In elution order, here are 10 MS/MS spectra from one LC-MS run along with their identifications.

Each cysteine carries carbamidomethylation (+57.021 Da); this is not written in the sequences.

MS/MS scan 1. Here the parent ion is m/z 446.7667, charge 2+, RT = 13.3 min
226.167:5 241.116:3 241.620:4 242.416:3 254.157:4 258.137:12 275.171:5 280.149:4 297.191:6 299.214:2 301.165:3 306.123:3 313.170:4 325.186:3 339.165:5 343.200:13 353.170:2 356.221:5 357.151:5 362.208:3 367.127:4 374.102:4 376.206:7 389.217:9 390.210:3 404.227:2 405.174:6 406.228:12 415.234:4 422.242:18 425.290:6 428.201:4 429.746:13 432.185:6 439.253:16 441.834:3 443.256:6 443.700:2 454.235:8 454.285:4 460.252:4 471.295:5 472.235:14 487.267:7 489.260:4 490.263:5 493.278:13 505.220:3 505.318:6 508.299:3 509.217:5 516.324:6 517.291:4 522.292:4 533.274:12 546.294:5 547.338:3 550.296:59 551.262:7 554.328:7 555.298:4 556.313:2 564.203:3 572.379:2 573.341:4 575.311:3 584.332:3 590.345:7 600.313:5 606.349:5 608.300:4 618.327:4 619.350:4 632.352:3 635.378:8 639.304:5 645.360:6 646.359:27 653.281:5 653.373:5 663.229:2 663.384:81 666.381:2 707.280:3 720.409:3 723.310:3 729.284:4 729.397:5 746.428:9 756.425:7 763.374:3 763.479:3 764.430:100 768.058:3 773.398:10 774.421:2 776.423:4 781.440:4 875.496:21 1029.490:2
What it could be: {"KTIGAFQK": "confident"}
Mods: none; Bond coverage: 7 of 7; Neutral mass: 891.519 Da
Fragment assignments: {"y2": 275.171, "y3": 422.242, "y4": 493.278, "y5": 550.296, "y6": 663.384, "y7": 764.430, "b5": 471.295, "b7": 746.428, "y3-H2O": 404.227, "y5-NH3": 533.274, "y6-NH3": 646.359, "b6-NH3²⁺": 301.165, "b7-NH3": 729.397, "int. TIGA": 343.200, "int. IGAF": 389.217}

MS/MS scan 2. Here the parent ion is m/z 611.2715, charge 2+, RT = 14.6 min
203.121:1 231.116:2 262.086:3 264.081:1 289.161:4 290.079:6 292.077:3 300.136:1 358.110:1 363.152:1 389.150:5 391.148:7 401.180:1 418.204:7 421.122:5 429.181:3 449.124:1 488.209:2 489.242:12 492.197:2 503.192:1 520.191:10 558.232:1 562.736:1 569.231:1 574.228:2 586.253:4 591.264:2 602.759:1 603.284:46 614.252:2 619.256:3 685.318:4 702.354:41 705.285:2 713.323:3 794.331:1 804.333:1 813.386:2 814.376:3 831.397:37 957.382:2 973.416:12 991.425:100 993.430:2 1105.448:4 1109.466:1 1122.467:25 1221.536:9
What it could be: {"VMCEVNAENR": "confident"}
Mods: only the fixed ones; Bond coverage: 8 of 9; Neutral mass: 1220.528 Da
Fragment assignments: {"y2": 289.161, "y3": 418.204, "y4": 489.242, "y5": 603.284, "y6": 702.354, "y7": 831.397, "y8": 991.425, "y9": 1122.467, "b2": 231.116, "b3": 391.148, "b4": 520.191, "b5": 619.256, "b7": 804.333, "y3-NH3": 401.180, "y5-NH3": 586.253, "y6-NH3": 685.318, "y7-H2O": 813.386, "y7-NH3": 814.376, "y8-H2O": 973.416, "y9-NH3": 1105.448, "a2": 203.121, "a3": 363.152, "a4": 492.197, "a5": 591.264, "p-NH3²⁺": 602.759, "p": 1221.536, "int. CE-CO": 262.086, "int. MC-CO": 264.081, "int. CE": 290.079, "int. MC": 292.077, "int. CEV": 389.150, "int. MCE": 421.122, "int. CEVN": 503.192}

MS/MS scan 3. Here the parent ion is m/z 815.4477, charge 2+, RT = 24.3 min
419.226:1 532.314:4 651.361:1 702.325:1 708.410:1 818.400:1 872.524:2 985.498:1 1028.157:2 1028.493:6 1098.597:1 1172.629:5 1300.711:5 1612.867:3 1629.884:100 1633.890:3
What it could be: {"SEIKGENNLIIGSQK": "probable"}
Mods: none; Bond coverage: 5 of 14; Neutral mass: 1628.881 Da
Fragment assignments: {"y4": 419.226, "y5": 532.314, "y8": 872.524, "y11": 1172.629, "b9": 985.498, "p": 1629.884}

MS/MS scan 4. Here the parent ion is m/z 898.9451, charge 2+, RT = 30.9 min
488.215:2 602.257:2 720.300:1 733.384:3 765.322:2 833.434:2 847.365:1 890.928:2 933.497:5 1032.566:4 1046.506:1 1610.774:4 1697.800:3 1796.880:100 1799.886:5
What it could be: {"VSWDNYVTVSNADAKK": "probable"}
Mods: none; Bond coverage: 7 of 15; Neutral mass: 1795.876 Da
Fragment assignments: {"y7": 733.384, "y9": 933.497, "y10": 1032.566, "y14": 1610.774, "y15": 1697.800, "b4": 488.215, "b5": 602.257, "b6": 765.322, "b7-NH3": 847.365, "b9-H2O": 1046.506, "p": 1796.880}

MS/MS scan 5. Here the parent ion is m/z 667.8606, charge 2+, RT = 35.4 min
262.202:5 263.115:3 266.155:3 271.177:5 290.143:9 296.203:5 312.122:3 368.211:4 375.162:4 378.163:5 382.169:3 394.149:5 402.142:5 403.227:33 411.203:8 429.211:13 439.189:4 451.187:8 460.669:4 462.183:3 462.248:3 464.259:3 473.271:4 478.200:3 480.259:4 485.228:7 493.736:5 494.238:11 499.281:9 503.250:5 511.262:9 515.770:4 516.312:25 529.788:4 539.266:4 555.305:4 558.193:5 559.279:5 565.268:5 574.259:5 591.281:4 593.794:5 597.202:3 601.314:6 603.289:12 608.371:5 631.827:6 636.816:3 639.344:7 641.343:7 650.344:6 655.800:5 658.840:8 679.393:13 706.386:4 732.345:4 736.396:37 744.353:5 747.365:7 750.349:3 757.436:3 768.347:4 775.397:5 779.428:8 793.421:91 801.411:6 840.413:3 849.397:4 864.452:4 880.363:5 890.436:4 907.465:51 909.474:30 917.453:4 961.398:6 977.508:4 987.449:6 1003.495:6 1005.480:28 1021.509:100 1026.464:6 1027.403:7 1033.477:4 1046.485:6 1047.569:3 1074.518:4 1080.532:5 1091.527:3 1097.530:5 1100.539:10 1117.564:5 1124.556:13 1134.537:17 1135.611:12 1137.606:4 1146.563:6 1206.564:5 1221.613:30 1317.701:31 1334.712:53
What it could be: {"LSINNGGYILDR": "confident"}
Mods: none; Bond coverage: 8 of 11; Neutral mass: 1333.707 Da
Fragment assignments: {"y2": 290.143, "y3": 403.227, "y4": 516.312, "y6": 736.396, "y7": 793.421, "y8": 907.465, "y9": 1021.509, "y9²⁺": 511.262, "y11": 1221.613, "y4-NH3": 499.281, "y7-H2O": 775.397, "y8-NH3": 890.436, "y9-H2O": 1003.495, "y10-NH3": 1117.564, "y10-NH3²⁺": 559.279, "p-H2O²⁺": 658.840, "int. SINN": 429.211}

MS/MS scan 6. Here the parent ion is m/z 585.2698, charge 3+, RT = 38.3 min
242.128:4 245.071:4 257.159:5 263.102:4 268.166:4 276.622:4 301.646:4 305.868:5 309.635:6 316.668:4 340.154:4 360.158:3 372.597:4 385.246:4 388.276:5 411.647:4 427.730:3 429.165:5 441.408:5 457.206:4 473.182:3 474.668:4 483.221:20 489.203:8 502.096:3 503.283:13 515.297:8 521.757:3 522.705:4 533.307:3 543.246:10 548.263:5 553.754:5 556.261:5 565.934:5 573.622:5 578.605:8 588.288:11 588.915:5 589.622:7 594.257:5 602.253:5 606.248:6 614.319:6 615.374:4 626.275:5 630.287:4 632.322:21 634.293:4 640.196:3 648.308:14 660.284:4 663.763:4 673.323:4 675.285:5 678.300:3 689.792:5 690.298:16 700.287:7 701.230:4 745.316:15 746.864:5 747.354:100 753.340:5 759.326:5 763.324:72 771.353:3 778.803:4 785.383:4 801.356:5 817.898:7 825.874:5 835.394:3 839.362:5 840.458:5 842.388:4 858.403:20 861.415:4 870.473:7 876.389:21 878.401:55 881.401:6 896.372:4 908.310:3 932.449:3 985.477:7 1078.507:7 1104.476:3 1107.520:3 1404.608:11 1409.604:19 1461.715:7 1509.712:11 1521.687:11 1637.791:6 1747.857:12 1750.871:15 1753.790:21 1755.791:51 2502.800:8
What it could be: {"EGKDAFDLMDEVEQK": "probable"}
Mods: none; Bond coverage: 6 of 14; Neutral mass: 1752.788 Da
Fragment assignments: {"y4": 503.283, "y5": 632.322, "y5²⁺": 316.668, "y6": 747.354, "y7": 878.401, "y9²⁺": 553.754, "b6": 648.308, "b7": 763.324, "b11²⁺": 626.275, "y2-H2O": 257.159, "y5-H2O": 614.319, "b5-H2O": 483.221, "b6-H2O": 630.287, "b7-H2O": 745.316, "b8-H2O": 858.403, "b10-H2O": 1104.476, "p": 1753.790, "int. DLM": 360.158, "int. LMDE": 489.203}

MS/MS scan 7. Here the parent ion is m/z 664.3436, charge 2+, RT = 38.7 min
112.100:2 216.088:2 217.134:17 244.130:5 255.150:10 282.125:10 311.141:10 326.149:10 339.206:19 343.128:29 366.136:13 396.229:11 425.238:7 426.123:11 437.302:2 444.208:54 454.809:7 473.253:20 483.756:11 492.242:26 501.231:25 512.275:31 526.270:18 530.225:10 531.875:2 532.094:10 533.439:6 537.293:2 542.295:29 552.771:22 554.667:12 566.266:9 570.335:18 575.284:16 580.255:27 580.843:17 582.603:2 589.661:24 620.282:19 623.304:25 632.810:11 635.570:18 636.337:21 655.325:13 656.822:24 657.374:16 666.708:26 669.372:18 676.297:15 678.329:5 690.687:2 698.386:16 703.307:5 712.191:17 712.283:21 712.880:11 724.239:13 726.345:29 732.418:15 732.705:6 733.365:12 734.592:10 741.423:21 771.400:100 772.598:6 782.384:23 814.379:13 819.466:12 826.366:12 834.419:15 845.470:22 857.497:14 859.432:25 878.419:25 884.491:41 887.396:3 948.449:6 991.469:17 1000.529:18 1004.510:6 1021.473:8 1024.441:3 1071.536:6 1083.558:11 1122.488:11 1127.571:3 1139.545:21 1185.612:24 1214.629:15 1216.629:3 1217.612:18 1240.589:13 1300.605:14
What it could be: {"ISNEITQFTFK": "probable"}
Mods: none; Bond coverage: 4 of 10; Neutral mass: 1326.673 Da
Fragment assignments: {"y4": 542.295, "y6": 771.400, "y7": 884.491, "y9": 1127.571, "b4": 444.208}

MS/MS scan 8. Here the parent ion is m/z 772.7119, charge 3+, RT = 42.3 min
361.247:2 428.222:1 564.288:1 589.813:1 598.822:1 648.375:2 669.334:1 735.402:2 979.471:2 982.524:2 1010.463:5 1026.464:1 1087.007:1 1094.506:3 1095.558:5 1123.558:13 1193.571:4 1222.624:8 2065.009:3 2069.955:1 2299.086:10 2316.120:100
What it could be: {"NHCDKLELLVDDESWTLTK": "probable"}
Mods: only the fixed ones; Bond coverage: 8 of 18; Neutral mass: 2315.114 Da
Fragment assignments: {"y3": 361.247, "y5": 648.375, "y6": 735.402, "y8": 979.471, "y9": 1094.506, "y10": 1193.571, "y17": 2065.009, "b8": 1010.463, "b9": 1123.558, "b10": 1222.624, "b11²⁺": 669.334, "b17-NH3²⁺": 1026.464, "a9": 1095.558, "p": 2316.120}

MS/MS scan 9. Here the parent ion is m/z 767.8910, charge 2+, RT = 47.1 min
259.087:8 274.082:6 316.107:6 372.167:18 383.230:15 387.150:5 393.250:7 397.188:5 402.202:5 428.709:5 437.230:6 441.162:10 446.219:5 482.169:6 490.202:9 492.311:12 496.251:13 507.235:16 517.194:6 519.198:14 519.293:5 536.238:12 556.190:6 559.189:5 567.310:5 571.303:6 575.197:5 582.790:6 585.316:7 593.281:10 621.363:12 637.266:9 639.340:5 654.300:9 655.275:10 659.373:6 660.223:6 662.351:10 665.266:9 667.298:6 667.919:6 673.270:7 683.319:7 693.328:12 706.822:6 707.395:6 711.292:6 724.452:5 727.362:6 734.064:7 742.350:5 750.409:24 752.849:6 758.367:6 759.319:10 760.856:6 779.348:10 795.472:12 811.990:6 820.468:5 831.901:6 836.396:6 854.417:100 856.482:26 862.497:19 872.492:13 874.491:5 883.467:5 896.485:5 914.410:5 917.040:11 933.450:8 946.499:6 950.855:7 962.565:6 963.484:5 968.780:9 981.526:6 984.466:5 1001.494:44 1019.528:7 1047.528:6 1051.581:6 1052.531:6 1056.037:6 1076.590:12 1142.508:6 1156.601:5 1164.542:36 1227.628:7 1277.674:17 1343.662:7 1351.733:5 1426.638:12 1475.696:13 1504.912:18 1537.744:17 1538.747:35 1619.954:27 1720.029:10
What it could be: {"EEAEDVLQEVFVK": "probable"}
Mods: none; Bond coverage: 5 of 12; Neutral mass: 1533.767 Da
Fragment assignments: {"y3": 393.250, "y4": 492.311, "y5": 621.363, "y7": 862.497, "y9": 1076.590, "b6": 673.270, "b8": 914.410, "b10": 1142.508, "b4-H2O": 441.162, "b5-H2O": 556.190}

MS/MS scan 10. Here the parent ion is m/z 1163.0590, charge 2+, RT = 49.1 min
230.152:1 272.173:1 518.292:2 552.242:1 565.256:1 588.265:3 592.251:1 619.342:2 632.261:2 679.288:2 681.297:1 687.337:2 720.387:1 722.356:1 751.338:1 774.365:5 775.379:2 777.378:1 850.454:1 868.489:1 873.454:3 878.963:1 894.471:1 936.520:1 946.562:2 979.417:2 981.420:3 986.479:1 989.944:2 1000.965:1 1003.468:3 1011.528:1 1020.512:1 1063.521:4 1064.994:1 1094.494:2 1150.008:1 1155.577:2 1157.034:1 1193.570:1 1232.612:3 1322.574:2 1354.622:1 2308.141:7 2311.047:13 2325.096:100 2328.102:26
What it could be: {"WNATFMTEIVEGPETTNGVTK": "probable"}
Mods: none; Bond coverage: 7 of 20; Neutral mass: 2324.103 Da
Fragment assignments: {"y5": 518.292, "y6": 619.342, "y7": 720.387, "b6": 751.338, "b8": 981.420, "b9": 1094.494, "b10": 1193.570, "y2-H2O": 230.152, "y10-NH3": 986.479, "p": 2325.096}

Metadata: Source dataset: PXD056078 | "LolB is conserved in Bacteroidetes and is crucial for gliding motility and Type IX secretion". The specimen is from Flavobacterium johnsoniae. Outer membrane fractions of Flavobacterium johnsoniae wild type and lolA1 or lolB1 deletion strains grown in rich CYE medium were compared by label-free proteomics. The aim was to see which outer membrane proteins and lipoproteins, especially gliding and Type IX secretion components, depend on LolA1 and LolB1. Enzyme used for proteolysis: trypsin. What were the spectra measured on? timsTOF Pro.